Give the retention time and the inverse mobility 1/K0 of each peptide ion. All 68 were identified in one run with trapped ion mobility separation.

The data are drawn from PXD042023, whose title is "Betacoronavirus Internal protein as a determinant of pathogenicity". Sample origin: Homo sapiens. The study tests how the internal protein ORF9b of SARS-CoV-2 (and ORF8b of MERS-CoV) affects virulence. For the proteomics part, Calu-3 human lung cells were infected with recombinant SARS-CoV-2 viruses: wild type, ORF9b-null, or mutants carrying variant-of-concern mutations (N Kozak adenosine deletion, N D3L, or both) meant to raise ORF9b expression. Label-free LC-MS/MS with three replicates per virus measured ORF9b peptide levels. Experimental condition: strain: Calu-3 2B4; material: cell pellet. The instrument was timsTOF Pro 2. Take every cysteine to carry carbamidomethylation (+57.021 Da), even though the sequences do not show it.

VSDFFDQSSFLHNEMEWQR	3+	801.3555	46.1	0.919
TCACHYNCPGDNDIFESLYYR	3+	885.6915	40.6	0.982
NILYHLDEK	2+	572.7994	24.2	0.913
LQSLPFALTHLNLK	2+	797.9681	44.9	1.126
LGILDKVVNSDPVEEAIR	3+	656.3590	45.4	0.857
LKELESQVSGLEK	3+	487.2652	25.4	0.787
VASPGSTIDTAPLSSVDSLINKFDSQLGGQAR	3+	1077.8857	53.2	1.089
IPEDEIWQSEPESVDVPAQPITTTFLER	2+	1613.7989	50.9	1.487
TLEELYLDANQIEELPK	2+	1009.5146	48.2	1.293
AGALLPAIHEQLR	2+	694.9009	33.4	1.038
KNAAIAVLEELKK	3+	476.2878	32.8	0.803
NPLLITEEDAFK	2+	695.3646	41.4	0.981
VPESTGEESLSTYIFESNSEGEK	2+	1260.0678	41.7	1.302
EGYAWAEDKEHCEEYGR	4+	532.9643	21.5	0.823
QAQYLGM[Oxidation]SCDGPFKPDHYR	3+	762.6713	26.2	0.918
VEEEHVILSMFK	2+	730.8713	40.0	1.063
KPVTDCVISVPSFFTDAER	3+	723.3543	44.9	0.900
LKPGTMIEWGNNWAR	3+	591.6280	38.5	0.836
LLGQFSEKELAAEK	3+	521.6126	30.7	0.819
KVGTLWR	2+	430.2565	16.6	0.778
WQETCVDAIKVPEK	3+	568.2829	30.8	0.879
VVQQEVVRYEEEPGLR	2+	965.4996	28.7	1.210
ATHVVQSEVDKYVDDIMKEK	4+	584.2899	37.5	0.833
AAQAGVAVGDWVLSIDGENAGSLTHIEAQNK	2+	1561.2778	48.2	1.548
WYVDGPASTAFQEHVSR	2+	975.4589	36.3	1.150
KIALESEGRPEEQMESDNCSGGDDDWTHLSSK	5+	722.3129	30.9	0.962
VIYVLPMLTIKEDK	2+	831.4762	45.7	1.172
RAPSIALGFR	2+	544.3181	28.3	0.885
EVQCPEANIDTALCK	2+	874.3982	32.3	1.117
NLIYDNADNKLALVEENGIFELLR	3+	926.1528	53.7	1.138
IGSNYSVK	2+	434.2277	13.6	0.763
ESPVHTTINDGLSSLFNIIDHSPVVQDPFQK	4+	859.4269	55.1	0.922
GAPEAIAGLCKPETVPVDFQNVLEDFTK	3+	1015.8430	52.5	1.081
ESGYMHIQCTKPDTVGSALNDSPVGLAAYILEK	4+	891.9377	49.7	1.063
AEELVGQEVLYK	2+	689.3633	34.3	0.995
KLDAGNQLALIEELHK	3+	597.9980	37.1	0.895
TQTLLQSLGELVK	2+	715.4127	50.5	1.022
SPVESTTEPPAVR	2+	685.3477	21.0	0.922
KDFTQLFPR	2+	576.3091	33.9	0.906
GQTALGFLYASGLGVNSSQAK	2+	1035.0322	46.0	1.324
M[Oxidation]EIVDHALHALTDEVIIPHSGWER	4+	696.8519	45.0	0.992
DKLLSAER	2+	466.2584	13.1	0.806
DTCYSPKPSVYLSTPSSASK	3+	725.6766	30.1	0.909
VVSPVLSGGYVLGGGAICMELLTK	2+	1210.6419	52.8	1.342
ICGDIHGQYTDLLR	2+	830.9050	33.8	1.083
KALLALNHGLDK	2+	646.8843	21.4	0.962
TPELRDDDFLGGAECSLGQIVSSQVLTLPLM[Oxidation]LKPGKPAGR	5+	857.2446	53.1	1.023
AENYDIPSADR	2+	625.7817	22.0	0.918
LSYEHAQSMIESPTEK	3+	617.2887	27.3	0.845
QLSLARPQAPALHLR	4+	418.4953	31.5	0.791
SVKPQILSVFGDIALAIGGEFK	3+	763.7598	57.8	0.929
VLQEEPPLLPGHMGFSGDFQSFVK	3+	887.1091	48.1	1.020
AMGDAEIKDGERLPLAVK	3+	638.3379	31.7	0.949
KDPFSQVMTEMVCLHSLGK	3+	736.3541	47.0	0.961
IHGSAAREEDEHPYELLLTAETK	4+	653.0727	32.1	0.917
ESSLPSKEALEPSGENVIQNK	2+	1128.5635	29.3	1.208
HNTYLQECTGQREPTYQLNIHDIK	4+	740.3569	30.8	0.979
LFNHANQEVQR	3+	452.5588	14.1	0.772
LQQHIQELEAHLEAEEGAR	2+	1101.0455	32.3	1.233
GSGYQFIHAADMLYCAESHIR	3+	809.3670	44.0	1.062
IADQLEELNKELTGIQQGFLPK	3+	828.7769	51.2	1.060
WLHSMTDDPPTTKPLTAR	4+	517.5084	28.2	0.867
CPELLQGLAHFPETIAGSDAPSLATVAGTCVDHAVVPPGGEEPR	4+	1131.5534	50.9	1.295
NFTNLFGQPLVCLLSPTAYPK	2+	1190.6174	55.7	1.284
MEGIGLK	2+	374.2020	22.1	0.736
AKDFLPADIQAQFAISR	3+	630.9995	43.3	0.859
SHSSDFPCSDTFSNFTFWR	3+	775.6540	46.5	0.921
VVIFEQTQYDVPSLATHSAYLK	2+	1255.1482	43.6	1.382